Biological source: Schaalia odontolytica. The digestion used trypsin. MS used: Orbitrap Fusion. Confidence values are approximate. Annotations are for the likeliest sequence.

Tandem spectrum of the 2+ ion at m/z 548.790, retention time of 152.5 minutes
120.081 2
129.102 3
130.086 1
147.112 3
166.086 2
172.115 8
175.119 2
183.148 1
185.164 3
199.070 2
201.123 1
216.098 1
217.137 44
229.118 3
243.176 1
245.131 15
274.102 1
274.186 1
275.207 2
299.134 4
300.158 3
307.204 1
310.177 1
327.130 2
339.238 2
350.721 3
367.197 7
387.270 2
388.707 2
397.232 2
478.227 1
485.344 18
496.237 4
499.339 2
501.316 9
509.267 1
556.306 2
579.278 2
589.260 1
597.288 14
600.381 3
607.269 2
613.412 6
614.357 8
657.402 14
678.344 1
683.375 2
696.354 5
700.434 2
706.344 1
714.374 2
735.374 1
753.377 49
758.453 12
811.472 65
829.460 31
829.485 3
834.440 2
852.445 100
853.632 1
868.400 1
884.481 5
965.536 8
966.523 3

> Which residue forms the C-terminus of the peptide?
K, lysine.

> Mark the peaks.
147.112  y1
310.177  y2
367.197  y3
496.237  y4
597.288  y5
696.354  y6
753.377  y7
852.445  y8
965.536  y9
245.131  b2
129.102  y1-H2O
130.086  y1-NH3
478.227  y4-H2O
579.278  y5-H2O
678.344  y6-H2O
735.374  y7-H2O
834.440  y8-H2O
217.137  a2
201.123  VT internal

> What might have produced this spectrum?
MIVGVTEGYK [0.99]

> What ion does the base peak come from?
What appears at m/z 852.445 is y8, namely the last 8 residues (VGVTEGYK), charge 1+.